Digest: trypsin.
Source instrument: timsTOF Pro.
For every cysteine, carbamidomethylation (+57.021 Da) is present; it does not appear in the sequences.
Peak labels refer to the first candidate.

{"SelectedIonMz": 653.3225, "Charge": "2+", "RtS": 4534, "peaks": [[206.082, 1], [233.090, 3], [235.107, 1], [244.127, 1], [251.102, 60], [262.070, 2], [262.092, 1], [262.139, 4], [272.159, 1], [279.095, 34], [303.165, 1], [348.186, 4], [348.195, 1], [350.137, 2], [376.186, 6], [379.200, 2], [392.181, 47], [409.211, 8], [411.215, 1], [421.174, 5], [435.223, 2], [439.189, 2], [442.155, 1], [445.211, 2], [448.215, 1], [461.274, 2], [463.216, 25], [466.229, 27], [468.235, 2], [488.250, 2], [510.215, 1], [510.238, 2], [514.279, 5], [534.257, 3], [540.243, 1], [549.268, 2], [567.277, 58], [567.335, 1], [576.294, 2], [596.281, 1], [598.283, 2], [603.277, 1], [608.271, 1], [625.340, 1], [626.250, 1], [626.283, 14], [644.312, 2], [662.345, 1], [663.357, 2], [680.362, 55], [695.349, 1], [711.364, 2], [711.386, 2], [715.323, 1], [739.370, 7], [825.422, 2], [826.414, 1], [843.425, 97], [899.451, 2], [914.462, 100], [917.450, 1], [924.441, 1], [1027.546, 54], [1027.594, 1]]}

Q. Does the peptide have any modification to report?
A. Nope.

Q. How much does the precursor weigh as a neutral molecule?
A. That works out to 1304.630 Da: (m/z − 1.00728) × 2.

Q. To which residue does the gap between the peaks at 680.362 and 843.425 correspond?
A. Here the gap is 163.063, a match for tyrosine (Y) with its residue mass of 163.063.

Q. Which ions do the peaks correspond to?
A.
  914.462 y8
  843.425 y7
  251.102 a2
  567.277 y5
  680.362 y6
  1027.546 y9
  392.181 b3
  279.095 b2
  466.229 y4
  463.216 b4
  626.283 b5
  409.211 y3
  739.370 b6
  421.174 internal TGFD
  514.279 y9++
  262.139 y2
  445.211 b4-H2O
  435.223 a4
  598.283 a5
  461.274 internal LAYI
  644.312 parent-H2O++
  549.268 y5-H2O
  825.422 y7-H2O
  244.127 y2-H2O
  662.345 y6-H2O
  608.271 b5-H2O
  235.107 internal AY
  272.159 internal ITG
  448.215 y4-H2O

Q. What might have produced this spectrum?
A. DYLAYITGFDK (confidence 99%)

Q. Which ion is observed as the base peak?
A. The peak at m/z 914.462 is assigned to y8, which represents the last 8 residues (AYITGFDK), charge 1+.

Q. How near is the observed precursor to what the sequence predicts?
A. Computed m/z 653.3217, giving +1.2 ppm error.

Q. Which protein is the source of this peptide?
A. Peptidase family M28 (SAMN05444388_103440, A0A1M5LFZ9), residues 216 to 226 (other genes whose proteins hold it: 1).

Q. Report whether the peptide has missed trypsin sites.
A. Missed cleavages: none.